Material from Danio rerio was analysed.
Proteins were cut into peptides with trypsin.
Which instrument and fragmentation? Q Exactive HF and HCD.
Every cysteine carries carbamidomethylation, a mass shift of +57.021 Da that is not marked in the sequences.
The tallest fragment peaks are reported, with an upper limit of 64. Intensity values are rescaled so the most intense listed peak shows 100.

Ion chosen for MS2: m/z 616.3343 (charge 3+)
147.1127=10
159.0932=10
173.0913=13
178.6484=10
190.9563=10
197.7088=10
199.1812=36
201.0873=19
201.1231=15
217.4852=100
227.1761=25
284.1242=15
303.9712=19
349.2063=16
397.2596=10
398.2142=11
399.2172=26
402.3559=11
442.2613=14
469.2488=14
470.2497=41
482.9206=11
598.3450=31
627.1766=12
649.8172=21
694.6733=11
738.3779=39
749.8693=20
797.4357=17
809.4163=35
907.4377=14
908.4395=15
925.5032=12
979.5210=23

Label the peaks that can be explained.
y1	147.11
a2	199.18
b2	227.18
internal APD	284.12
y3	397.26
y6	738.38
b7	797.44
y7	809.42
b9	925.50
y9	979.52

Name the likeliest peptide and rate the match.
#1 ILAELQEAGIAPDEHLK (99%)

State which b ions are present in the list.
b2, b7 and b9.